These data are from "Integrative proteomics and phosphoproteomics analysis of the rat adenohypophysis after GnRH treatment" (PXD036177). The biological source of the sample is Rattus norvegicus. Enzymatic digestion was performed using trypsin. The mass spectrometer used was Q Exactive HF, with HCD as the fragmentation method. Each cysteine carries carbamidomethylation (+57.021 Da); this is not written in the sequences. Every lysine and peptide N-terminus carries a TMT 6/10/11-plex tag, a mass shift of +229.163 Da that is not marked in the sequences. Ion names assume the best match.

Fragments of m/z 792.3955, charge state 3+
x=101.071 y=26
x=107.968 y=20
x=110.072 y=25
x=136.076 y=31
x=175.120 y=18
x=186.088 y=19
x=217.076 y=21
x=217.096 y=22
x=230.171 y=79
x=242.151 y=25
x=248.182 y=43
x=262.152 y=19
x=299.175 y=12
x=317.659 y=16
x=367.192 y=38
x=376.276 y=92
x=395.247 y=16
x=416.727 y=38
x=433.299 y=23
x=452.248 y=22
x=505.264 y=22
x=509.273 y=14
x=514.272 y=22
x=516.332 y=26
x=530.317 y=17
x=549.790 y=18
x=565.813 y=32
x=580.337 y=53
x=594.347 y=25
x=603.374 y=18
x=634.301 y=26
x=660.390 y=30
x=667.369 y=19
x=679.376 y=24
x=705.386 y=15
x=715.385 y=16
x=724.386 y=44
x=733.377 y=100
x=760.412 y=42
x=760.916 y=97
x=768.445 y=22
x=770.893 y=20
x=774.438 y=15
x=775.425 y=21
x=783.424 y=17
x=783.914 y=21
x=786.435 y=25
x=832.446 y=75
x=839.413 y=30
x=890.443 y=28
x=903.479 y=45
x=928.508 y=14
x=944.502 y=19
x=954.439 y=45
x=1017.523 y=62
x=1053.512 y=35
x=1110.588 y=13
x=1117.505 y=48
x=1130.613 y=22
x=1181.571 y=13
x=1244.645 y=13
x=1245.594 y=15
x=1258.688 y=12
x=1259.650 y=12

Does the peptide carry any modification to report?
Yes, it bears oxidation on M1 and oxidation on M16.

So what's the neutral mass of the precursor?
2374.165 Da; that is (m/z − 1.00728) times 3.

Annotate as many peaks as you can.
y1+ +K: 376.276
y3+ +GM[Oxidation]: 580.337
y4+ +S: 667.369
y5+ +G: 724.386
y6+ +D: 839.413
y7+ +D: 954.439
y8+ +Y: 1117.505
b2+ +M[Oxidation]Q: 505.264
b3+ +E: 634.301
b4+ +V: 733.377
b5+ +V: 832.446
b6+ +A: 903.479
b7+ +N: 1017.523
b8+ +L: 1130.613
y3-CH4SO+: 516.332
y5-CH4SO+: 660.390
y7-CH4SO+: 890.443
y8-CH4SO+: 1053.512
y9-CH4SO+: 1181.571
b5-CH4SO+: 768.445
a4+: 705.386
internal ANL: 299.175
imm(Q): 101.071
imm(Y): 136.076
whole tag: 230.171

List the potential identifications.
M[Oxidation]QEVVANLQYDDGSGM[Oxidation]K
Conf.: confident

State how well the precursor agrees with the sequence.
m/z calculated: 792.3923. Resulting error: +4.0 ppm.

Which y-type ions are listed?
y1, y3, y4, y5, y6, y7 and y8.